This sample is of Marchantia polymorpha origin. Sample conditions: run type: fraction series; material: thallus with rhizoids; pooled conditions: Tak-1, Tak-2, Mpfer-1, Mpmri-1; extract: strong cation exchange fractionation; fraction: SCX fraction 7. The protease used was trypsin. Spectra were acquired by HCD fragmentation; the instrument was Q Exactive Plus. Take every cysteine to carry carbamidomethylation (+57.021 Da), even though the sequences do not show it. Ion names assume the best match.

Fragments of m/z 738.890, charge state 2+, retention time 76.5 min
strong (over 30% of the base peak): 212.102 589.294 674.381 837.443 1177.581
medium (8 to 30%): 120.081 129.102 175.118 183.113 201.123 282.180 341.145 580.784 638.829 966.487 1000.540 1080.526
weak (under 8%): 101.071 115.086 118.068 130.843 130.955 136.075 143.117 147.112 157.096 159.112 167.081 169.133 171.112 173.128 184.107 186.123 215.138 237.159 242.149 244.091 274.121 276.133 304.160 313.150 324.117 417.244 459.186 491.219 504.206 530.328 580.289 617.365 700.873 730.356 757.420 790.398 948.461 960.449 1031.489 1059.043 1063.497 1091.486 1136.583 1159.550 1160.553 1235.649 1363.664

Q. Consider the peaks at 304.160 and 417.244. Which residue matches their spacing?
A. Taking the difference yields 113.084, in agreement with leucine or isoleucine (L/I), residue mass 113.084.

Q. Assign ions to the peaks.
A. 136.075 = imm Y, 173.128 = a2, 175.118 = y1, 183.113 = b2-18, 184.107 = internal PN-28, 201.123 = b2, 212.102 = internal PN, 244.091 = internal NE, 282.180 = b3-18, 304.160 = y2, 341.145 = internal PNE, 417.244 = y3, 504.206 = internal PNEY, 530.328 = y4, 580.289 = y10-18^2, 580.784 = y10-17^2, 589.294 = y10^2, 617.365 = y5, 638.829 = y11^2, 674.381 = y6, 837.443 = y7, 966.487 = y8, 1063.497 = y9-17, 1080.526 = y9, 1160.553 = y10-17, 1177.581 = y10

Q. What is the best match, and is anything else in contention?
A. {"LSVPNEYGSIIER": 0.99}

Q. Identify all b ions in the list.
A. b2.

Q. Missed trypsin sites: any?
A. No.

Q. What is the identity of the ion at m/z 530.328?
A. That's y4 at m/z 530.328, in other words the last 4 residues (IIER), charge 1+.